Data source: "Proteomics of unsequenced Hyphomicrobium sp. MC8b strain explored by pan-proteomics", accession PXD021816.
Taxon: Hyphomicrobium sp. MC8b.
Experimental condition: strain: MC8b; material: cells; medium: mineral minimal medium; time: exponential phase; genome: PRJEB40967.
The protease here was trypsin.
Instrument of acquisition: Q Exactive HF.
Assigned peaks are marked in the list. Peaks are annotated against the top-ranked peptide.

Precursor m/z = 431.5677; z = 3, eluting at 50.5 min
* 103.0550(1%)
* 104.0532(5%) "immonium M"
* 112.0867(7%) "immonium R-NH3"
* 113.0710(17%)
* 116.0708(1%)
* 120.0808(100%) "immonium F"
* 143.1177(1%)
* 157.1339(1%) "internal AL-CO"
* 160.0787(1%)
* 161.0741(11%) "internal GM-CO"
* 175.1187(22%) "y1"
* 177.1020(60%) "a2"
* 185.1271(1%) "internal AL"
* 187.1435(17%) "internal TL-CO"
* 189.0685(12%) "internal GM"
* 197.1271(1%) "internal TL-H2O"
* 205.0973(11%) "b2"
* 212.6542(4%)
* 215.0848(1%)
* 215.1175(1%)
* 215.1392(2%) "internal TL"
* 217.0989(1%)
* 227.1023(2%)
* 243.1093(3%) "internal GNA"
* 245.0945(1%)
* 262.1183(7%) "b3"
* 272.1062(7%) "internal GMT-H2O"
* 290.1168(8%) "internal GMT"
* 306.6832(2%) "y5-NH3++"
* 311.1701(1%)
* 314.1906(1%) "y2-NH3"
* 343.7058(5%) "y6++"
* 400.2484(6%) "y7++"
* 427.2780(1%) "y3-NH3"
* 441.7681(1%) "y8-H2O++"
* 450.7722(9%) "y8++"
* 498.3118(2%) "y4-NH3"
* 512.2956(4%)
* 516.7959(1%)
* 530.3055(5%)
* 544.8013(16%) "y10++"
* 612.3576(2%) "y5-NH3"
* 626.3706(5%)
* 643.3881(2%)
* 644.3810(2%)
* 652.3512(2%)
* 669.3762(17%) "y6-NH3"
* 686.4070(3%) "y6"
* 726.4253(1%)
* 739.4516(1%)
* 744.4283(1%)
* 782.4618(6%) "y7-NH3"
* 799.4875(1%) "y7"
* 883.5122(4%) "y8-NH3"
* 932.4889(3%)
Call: GFGMTLGNALRR, 99%
Mods: none | Chemical formula: C55H93N19O15S | Bond coverage: 6 of 11 | Residues whose order the peaks leave open: G1-F2, G7-R11